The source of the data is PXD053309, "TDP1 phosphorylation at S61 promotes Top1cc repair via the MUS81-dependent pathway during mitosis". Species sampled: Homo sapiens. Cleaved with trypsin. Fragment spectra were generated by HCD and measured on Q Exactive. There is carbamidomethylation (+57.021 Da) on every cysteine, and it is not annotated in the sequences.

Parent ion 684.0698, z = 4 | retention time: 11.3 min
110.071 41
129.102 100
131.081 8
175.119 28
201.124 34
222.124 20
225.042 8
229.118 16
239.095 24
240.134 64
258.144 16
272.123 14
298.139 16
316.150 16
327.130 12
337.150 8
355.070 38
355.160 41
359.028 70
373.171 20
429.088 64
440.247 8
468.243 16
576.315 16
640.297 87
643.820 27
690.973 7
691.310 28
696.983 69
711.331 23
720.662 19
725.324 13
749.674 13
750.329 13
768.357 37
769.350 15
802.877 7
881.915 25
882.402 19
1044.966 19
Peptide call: EKDISAPNDGTAQRTENHGAPACHR with an M+1 precursor [firm, 98%]
PTMs: only the fixed ones
Chemical formula: C109H174N40O41S
Share of listed intensity explained: 57%
Bond coverage: 12 of 24
Source protein: Tyrosyl-DNA phosphodiesterase 1 (TDP1, Q9NUW8)
Residues: 113-137
Residues whose order the peaks leave open: E1-K2, P7-D9, G10-T11, A12-H18, A22-H24
Fragment assignments:
640.297 y5
696.983 y19^3+
240.134 b2-H2O
355.160 b3-H2O
110.071 imm. H
768.357 y7
201.124 int IS
175.119 y1
881.915 y16^2+
711.331 y6
373.171 b3
1044.966 y19^2+
720.662 y20^3+
298.139 int DIS-H2O
229.118 int DI
258.144 b2
468.243 b4-H2O
316.150 int DIS
272.123 y4^2+
749.674 y21^3+
327.130 int PND
802.877 y14^2+